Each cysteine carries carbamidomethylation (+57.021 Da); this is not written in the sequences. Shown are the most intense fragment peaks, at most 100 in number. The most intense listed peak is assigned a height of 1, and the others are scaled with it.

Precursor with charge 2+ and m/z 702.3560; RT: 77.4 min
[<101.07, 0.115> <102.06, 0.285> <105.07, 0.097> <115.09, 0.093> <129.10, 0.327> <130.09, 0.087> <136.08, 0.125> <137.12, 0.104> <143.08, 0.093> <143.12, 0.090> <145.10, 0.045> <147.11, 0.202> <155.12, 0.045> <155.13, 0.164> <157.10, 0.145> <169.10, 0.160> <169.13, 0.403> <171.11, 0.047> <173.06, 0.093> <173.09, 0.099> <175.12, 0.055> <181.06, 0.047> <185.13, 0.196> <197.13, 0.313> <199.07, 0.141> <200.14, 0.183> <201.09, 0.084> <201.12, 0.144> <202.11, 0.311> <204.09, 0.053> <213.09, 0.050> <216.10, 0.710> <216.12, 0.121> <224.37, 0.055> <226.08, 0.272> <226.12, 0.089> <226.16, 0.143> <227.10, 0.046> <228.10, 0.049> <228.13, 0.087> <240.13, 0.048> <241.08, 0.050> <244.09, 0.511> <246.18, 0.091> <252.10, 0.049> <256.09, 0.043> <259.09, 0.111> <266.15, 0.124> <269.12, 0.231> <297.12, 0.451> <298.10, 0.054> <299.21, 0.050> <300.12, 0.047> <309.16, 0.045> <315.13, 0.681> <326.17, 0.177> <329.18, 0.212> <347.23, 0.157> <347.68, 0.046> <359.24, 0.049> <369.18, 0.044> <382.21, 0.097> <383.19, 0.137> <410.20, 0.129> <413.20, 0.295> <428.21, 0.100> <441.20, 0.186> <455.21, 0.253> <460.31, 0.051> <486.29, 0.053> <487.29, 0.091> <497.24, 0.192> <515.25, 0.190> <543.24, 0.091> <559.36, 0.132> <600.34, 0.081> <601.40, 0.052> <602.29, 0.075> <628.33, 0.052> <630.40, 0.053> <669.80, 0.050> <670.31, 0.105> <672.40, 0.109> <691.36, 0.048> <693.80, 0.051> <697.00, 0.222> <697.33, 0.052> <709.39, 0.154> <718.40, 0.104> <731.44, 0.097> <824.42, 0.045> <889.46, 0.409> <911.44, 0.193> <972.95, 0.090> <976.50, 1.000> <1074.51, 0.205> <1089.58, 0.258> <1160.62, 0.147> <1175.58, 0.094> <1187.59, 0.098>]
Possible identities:
#1 ENALSGNEELTVK (high)
Intensity explained: 47%; From protein: Endoplasmin (HSP90B1, P14625); Protein positions: 123-135; Organism: Homo sapiens; Measured neutral mass: 1402.697 Da; Stretches of unproven order: E1-N2, G6-N7
Assigned peaks:
102.06  a1
129.10  y1-H2O
130.09  y1-NH3
147.11  y1
185.13  AL internal
201.12  LS internal
216.10  a2
226.08  b2-H2O
241.08  EE-H2O internal
244.09  b2
246.18  y2
259.09  EE internal
297.12  b3-H2O
298.10  b3-NH3
315.13  b3
329.18  ALSG internal
347.23  y3
410.20  b4-H2O
428.21  b4
460.31  y4
497.24  b5-H2O
515.25  b5
718.40  y6
889.46  y8
976.50  y9
1089.58  y10
1160.62  y11

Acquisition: Species sampled: Homo sapiens. Recorded for this sample: material: cells; strain: 143B.TK- and its rho0 derivative (mixed); method: SILAC labelling, Q Exactive; silac mix: rho0 cells versus parental 143B.TK- cells. Fragmentation method: HCD.